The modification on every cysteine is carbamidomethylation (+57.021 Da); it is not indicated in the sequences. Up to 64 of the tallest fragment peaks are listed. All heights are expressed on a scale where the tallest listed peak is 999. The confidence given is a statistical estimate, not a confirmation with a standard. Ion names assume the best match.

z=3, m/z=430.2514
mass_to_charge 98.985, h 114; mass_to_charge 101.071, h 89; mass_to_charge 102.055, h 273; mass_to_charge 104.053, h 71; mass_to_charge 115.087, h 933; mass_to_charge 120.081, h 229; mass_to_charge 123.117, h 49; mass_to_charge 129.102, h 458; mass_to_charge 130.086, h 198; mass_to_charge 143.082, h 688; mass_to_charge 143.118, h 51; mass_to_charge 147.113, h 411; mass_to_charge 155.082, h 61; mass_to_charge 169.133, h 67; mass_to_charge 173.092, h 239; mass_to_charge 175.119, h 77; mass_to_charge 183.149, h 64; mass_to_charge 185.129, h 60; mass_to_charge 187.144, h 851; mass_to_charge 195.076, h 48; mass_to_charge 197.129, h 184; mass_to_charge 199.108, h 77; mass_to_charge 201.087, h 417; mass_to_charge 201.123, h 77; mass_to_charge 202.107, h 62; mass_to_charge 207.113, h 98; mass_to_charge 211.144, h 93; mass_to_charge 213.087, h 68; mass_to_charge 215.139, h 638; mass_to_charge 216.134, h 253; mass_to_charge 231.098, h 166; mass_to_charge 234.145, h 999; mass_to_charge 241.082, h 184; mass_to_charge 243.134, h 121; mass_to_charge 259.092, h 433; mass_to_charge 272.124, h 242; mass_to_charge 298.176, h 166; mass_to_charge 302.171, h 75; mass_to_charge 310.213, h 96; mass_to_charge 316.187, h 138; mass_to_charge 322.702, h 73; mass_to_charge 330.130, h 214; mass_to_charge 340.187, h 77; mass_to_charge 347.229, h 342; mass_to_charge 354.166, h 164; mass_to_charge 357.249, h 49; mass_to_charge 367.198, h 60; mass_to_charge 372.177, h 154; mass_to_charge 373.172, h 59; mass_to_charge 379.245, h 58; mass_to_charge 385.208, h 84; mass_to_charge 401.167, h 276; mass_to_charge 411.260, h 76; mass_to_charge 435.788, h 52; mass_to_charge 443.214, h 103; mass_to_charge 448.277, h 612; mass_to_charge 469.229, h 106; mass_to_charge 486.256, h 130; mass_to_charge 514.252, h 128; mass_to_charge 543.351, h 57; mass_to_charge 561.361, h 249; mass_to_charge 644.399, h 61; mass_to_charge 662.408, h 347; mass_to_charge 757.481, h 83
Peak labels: y1 147.113, y2 234.145, y3 347.229, y4 448.277, y5 561.361, y6 662.408, b2 143.082, b3 272.124, b4 401.167, b5 514.252, y1-H2O 129.102, y1-NH3 130.086, y2-H2O 216.134, y5-H2O 543.351, y6-H2O 644.399, y6-H2O^2 322.702, y7-H2O 757.481, y7-H2O^2 379.245, y8-H2O^2 435.788, a2 115.087, a4 373.172, a5 486.256, int(AE-CO) 173.092, int(LT-CO) 187.144, int(LT-H2O) 197.129, int(AE) 201.087, int(LS) 201.123, int(LT) 215.139, int(EE-CO) 231.098, int(EE-H2O) 241.082, int(EL) 243.134, int(EE) 259.092, int(TLT-H2O) 298.176, int(TLS) 302.171, int(TLT) 316.187, int(AEE) 330.130, int(EEL-H2O) 354.166, int(EEL) 372.177, int(AEEL) 443.214, immonium E 102.055
Proposed peptide: AAEELLTLTLSK
Probability: 99%
Other candidates: n/a
Molecular formula: C57H101N13O20
Calculated mass: 1287.7286 Da
Mass error: +2.9 ppm
Order not shown by the fragments: none

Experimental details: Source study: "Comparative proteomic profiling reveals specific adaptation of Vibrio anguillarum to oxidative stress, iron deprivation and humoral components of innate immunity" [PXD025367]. Sample details: organism: Vibrio anguillarum. Protein cleavage by trypsin. Fragment spectra were generated by HCD and measured on Q Exactive.